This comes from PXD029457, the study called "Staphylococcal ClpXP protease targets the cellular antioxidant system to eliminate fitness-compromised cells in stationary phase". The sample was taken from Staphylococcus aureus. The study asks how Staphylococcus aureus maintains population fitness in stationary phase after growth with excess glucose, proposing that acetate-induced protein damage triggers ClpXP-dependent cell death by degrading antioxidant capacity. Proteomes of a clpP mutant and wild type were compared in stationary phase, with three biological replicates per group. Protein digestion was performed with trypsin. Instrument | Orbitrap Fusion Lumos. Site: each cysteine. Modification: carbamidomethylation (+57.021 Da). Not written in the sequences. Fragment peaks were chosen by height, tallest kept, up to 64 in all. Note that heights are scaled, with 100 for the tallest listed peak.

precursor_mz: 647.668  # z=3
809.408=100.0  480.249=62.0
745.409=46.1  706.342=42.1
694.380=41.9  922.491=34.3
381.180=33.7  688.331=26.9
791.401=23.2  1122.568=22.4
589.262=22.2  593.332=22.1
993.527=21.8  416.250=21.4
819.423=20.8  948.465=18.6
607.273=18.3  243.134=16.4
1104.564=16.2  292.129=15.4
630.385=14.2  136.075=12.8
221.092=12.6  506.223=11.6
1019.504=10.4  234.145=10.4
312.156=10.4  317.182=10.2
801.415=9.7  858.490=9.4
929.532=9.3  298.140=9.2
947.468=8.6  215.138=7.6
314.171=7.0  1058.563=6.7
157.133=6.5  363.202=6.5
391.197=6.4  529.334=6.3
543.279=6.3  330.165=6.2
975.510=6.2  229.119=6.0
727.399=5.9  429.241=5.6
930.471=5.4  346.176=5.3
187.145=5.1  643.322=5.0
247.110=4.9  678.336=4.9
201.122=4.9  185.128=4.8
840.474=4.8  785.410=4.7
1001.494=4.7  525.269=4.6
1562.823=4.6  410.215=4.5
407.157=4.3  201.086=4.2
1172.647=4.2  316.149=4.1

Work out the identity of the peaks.
234.145	y2 +SK
381.180	y3 +M[+15.9949]
480.249	y4 +V
593.332	y5 +I
694.380	y6 +T
809.408	y7 +D
922.491	y8 +I
993.527	y9 +A
1122.568	y10 +E
221.092	b2 +YG
292.129	b3 +A
391.197	b4 +V
506.223	b5 +D
607.273	b6 +T
706.342	b7 +V
819.423	b8 +I
948.465	b9 +E
1019.504	b10 +A
317.182	y3-CH4SO
416.250	y4-CH4SO
529.334	y5-CH4SO
630.385	y6-CH4SO
745.409	y7-CH4SO
791.401	y7-H2O
858.490	y8-CH4SO
929.532	y9-CH4SO
975.510	y9-H2O
1104.564	y10-H2O
589.262	b6-H2O
688.331	b7-H2O
801.415	b8-H2O
1001.494	b10-H2O
363.202	a4
157.133	internal AI-CO
185.128	internal AI
187.145	internal TI-CO
201.086	internal EA
201.122	internal TV
215.138	internal TI
229.119	internal ID
243.134	internal IE
247.110	internal VM[+15.9949]
298.140	internal VDT-H2O
312.156	internal IDT-H2O
314.171	internal IEA
316.149	internal VDT
330.165	internal IDT
136.075	imm(Y)

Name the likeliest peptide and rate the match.
YGAVDTVIEAIDTIVM[+15.9949]SK
ID confidence: almost certain